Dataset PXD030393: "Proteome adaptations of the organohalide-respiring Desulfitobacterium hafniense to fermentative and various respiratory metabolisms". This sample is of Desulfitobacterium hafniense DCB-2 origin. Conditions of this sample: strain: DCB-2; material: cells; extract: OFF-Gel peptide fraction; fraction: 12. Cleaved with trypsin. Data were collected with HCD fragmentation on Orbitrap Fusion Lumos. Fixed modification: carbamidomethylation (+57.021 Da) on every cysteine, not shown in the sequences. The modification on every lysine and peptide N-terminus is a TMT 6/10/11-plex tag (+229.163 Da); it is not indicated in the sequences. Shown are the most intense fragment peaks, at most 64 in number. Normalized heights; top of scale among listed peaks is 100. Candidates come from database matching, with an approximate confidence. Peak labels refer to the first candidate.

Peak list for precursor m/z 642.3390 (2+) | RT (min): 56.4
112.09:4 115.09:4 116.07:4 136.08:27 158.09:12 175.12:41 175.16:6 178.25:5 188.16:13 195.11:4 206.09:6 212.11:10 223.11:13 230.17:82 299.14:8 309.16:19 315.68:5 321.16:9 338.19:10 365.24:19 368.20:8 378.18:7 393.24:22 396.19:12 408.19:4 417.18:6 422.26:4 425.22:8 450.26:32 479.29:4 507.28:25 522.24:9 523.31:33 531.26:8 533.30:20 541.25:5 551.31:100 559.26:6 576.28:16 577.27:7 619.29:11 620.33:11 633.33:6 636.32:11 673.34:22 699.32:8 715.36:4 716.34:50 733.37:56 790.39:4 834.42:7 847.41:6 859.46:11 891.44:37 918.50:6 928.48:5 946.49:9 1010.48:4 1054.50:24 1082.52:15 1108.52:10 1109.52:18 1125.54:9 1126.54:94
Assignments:
- b3+, 551.31
- whole tag, 230.17
- y6+, 733.37
- y6-NH3+, 716.34
- y1+, 175.12
- y8+, 891.44
- a3+, 523.31
- b2+, 450.26
- Imm-Y, 136.08
- b1+, 393.24
- b3-H2O+, 533.30
- a1+, 365.24
- int(PPN), 309.16
- int(PPNS), 396.19
- y1-NH3+, 158.09
- b6+, 859.46
- y5-NH3+, 619.29
- y5+, 636.32
- int(PN), 212.11
- y2+, 338.19
- y2-NH3+, 321.16
- y4-NH3+, 522.24
- b7+, 946.49
- int(PNS), 299.14
- y3+, 425.22
- y7+, 834.42
- int(PPNSY), 559.26
- parent-H2O++, 633.33
- a7+, 918.50
- b7-H2O+, 928.48
- y3-NH3+, 408.19
- a2+, 422.26
- Imm-R-NH3, 112.09
- int(PP), 195.11
- y6-H2O+, 715.36
Likeliest peptide: YGTPPNSYR (99%)
Monoisotopic mass: 1282.6509 Da | Share of listed intensity explained: 66% | Bonds covered: 7 of 8 | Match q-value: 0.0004 | Species: Desulfitobacterium hafniense | Precursor neutral mass: 1282.663 Da | Residues the ladder does not order: P5-N6